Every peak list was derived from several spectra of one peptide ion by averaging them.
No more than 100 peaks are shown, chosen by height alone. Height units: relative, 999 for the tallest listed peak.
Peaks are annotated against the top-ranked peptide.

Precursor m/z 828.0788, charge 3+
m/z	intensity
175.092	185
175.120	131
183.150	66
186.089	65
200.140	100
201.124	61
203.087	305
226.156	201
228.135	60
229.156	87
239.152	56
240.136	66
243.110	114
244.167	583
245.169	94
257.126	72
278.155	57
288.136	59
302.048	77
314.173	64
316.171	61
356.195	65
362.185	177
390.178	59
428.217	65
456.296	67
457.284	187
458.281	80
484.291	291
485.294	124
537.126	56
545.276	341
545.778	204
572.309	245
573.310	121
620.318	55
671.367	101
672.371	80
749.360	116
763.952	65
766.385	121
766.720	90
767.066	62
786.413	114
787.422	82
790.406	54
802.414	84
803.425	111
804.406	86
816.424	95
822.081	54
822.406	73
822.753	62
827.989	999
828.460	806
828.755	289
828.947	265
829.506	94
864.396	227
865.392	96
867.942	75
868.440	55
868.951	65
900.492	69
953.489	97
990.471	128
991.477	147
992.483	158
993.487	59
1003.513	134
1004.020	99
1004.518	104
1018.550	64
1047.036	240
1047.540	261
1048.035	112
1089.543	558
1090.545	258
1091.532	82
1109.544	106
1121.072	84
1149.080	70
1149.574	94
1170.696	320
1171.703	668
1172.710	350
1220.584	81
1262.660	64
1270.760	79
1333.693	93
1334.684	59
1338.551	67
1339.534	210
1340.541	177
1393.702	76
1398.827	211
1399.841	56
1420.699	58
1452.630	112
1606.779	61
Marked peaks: y1+ = 175.120; b3+ = 186.089; b4+ = 243.110; a5+ = 362.185; b5+ = 390.178; GLKW internal = 485.294; y9++ = 545.276; y9++ iso1 = 545.778; y5+ = 620.318; y6+ = 749.360; y20+++ = 766.385; y20+++ iso1 = 766.720; y20+++ iso2 = 767.066; precursor-H2O+++ = 822.081; precursor-H2O+++ iso1 = 822.406; precursor-H2O+++ iso2 = 822.753; y7+ = 864.396; y7+ iso1 = 865.392; y14++ = 867.942; y14++ iso1 = 868.440; y14++ iso2 = 868.951; y8+ = 992.483; y8+ iso1 = 993.487; y17++ = 1003.513; y17++ iso1 = 1004.020; y17++ iso2 = 1004.518; y18++ = 1047.036; y18++ iso1 = 1047.540; y18++ iso2 = 1048.035; y9+ = 1089.543; y9+ iso1 = 1090.545; y9+ iso2 = 1091.532; y20++ = 1149.080; y20++ iso1 = 1149.574; y10+ = 1220.584; b13+ = 1262.660; b14+ = 1393.702; y12+ = 1420.699; y13+ = 1606.779
Likeliest peptide: GGAGFSTGLKWSLMPKDESMNIR
Certainty: very strong, 99%
Modified residues: none; Share of listed intensity explained: 33%; Bond coverage: 14 of 22; From protein: NADH-quinone oxidoreductase subunit F (nuoF, P31979); Protein's organism: Escherichia coli; Order taken from the database: G1-A3, T7-L9, S12-L13, S19-I22

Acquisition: Taxon: Escherichia coli. Ion dissociation was performed by HCD.